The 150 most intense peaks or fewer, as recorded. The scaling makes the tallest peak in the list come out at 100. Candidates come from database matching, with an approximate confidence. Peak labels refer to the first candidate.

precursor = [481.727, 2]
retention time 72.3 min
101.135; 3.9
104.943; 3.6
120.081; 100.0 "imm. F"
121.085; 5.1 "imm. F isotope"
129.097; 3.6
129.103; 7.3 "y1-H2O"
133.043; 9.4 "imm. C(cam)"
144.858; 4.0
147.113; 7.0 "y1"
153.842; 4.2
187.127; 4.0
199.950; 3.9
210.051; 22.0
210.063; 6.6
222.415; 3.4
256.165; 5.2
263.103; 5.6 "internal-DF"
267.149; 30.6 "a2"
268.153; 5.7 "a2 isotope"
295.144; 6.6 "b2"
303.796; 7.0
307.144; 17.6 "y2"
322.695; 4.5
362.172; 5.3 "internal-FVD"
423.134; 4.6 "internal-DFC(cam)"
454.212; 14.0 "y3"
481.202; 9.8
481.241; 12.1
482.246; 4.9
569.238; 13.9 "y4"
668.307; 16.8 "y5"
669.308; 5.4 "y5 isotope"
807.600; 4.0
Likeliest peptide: FFVDFC(cam)K
ID confidence: 0.99
Next best: none
Elemental formula: C47H63N9O11S
Theoretical neutral mass: 961.4368 Da
From protein: Uncharacterized protein LOC116296194 (LOC116296194, A0A6P8HUF2)
Residues: 24-30
Neutral mass: 961.439 Da
Order not fixed by the main ion series: none

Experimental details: The biological source of the sample is Actinia fragacea. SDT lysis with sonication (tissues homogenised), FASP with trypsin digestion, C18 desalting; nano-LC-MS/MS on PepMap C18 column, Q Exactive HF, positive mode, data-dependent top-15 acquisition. Digestion of the proteins employed trypsin. Run on Q Exactive HF, fragmented with HCD.